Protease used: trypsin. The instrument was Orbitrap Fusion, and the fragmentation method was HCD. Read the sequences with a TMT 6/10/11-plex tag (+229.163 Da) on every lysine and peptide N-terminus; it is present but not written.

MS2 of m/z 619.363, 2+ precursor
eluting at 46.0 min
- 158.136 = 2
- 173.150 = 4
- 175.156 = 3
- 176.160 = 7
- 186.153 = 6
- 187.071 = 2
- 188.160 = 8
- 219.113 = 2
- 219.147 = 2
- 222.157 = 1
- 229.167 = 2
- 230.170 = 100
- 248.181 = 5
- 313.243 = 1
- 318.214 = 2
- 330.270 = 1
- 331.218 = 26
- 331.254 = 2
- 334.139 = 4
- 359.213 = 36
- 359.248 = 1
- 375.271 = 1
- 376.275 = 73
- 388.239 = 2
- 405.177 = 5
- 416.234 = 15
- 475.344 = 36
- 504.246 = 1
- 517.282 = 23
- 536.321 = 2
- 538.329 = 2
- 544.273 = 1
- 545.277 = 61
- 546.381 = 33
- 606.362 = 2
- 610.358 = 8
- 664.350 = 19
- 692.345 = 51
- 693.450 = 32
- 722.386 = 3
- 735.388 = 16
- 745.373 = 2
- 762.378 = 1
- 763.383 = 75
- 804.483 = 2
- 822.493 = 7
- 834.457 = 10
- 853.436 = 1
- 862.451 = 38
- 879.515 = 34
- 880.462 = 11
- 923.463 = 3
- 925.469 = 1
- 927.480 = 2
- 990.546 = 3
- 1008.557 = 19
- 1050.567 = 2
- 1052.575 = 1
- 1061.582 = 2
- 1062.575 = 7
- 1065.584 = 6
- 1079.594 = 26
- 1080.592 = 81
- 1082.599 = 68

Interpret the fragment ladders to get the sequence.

The precursor, m/z 619.363 with charge state 2+, has neutral mass 1236.711 Da.

The y series is read from the C-terminus and starts from water plus a proton (19.018):
y1 376.275: +357.257 = K(+229.16)
y2 475.344: +99.069 = V
y3 546.381: +71.037 = A
y4 693.450: +147.069 = F
y5 822.493: +129.043 = E
y6 879.515: +57.022 = G
Last y ion to MH+: 358.20 = E with the terminal +229.16

Reading the b ions from the N-terminus, with a proton (1.007) as the start:
b1 359.213: +358.206 = E with the terminal +229.16
b2 416.234: +57.021 = G
b3 545.277: +129.043 = E
b4 692.345: +147.068 = F
b5 763.383: +71.038 = A
b6 862.451: +99.068 = V
Final b -> MH+ less water: 357.26 = K(+229.16)

Answer: the peptide is EGEFAVK, with calculated mass 1236.712 Da.

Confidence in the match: 0.99
What each peak is: 376.275 -> y1 | 475.344 -> y2 | 546.381 -> y3 | 693.450 -> y4 | 822.493 -> y5 | 879.515 -> y6 | 359.213 -> b1 | 416.234 -> b2 | 545.277 -> b3 | 692.345 -> b4 | 763.383 -> b5 | 862.451 -> b6 | 359.248 -> y1-NH3 | 804.483 -> y5-H2O | 745.373 -> b5-H2O | 331.218 -> a1 | 388.239 -> a2 | 517.282 -> a3 | 664.350 -> a4 | 735.388 -> a5 | 834.457 -> a6 | 610.358 -> precursor-H2O 2+ | 187.071 -> int GE | 219.113 -> int FA | 334.139 -> int GEF | 405.177 -> int GEFA | 230.170 -> whole tag